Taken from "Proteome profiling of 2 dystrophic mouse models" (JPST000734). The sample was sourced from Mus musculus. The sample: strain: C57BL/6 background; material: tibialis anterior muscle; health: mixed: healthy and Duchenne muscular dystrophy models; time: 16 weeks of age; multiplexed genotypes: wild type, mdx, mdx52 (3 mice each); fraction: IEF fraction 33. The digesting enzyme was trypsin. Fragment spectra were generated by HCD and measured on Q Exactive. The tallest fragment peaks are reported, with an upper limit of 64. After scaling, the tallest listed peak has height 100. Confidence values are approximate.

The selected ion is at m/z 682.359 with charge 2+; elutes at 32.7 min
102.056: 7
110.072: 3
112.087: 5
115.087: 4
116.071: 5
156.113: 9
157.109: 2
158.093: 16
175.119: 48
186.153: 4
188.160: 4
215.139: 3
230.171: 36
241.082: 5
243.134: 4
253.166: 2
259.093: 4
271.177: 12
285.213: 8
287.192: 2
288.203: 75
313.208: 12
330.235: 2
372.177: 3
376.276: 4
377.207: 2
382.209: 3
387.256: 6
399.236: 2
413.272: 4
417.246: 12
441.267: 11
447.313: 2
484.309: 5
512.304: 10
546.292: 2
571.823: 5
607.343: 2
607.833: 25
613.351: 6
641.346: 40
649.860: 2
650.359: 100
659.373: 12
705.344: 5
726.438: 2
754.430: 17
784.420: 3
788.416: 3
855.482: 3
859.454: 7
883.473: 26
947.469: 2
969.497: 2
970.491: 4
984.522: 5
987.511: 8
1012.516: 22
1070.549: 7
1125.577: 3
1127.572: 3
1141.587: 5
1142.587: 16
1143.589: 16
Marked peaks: 102.056 (Imm-E), 112.087 (Imm-R-NH3), 157.109 (y1-H2O), 158.093 (y1-NH3), 175.119 (y1), 230.171 (whole tag), 271.177 (y2-NH3), 288.203 (y2), 372.177 (internal EIE), 377.207 (b1), 399.236 (y3-H2O), 417.246 (y3), 441.267 (b2-CH4SO), 512.304 (b3-CH4SO), 546.292 (y4), 641.346 (b4-CH4SO), 650.359 (parent-CH4SO++), 659.373 (y5), 705.344 (b4), 754.430 (b5-CH4SO), 788.416 (y6), 859.454 (y7), 883.473 (b6-CH4SO), 947.469 (b6), 969.497 (y8-H2O), 970.491 (y8-NH3), 987.511 (y8), 1012.516 (b7-CH4SO)
ID: [+229.1629]-M[+15.9949]QAEIEELR (prob. 0.99)
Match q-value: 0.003
Organism: Mus musculus
Precursor neutral mass: 1362.703 Da
Order not shown by the fragments: none